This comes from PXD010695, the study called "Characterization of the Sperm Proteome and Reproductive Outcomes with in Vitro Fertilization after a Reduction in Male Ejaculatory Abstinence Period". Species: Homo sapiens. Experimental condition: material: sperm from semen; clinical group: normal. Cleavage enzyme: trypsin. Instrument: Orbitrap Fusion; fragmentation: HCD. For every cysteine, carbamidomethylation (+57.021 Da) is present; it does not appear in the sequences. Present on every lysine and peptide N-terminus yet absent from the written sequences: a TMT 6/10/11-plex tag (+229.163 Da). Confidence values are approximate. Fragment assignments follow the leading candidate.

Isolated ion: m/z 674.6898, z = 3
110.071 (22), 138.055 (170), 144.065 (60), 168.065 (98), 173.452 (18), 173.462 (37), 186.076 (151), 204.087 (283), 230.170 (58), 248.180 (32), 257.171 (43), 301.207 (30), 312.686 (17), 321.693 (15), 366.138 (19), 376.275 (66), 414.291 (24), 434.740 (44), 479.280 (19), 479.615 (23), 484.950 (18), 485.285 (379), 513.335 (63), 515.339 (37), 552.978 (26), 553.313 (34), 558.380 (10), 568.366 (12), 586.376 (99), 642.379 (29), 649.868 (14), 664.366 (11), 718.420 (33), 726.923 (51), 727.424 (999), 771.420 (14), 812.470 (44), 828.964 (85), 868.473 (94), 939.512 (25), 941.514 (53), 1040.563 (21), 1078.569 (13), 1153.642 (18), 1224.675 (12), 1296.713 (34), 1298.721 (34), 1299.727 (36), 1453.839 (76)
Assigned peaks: y1 376.28; y2 513.34; y2^2 257.17; y3 642.38; y3^2 321.69; y4 771.42; y5 868.47; y5^2 434.74; y6 939.51; y7 1040.56; y8 1153.64; b1 301.21; b2 414.29; b3 515.34; b4 586.38; b6 812.47; b7 941.51; b8 1078.57; y3-H2O^2 312.69; b4-H2O 568.37; a4 558.38; oxonium HexNAc fragment 138.06; oxonium HexNAc fragment 144.07; oxonium HexNAc-2H2O 168.07; oxonium HexNAc-H2O 186.08; oxonium HexNAc 204.09; oxonium HexHexNAc 366.14; Y0^3 485.29; Y1^3 552.98; Y0^2 727.42; Y1^2 828.96; Y0 1453.84; immonium H 110.07; tag ion 230.17; Y1^3 iso1 553.31
Best match: ALT[Glycan:O-HexNAc2Hex1]APEEHK
Confidence: 90%
Calculated monoisotopic mass: 2021.0458 Da
Mass error: +0.9 ppm
Intensity explained: 90%
Cleavages seen: 8 of 8
Observed mass: 2021.048 Da
Residues the ladder does not order: none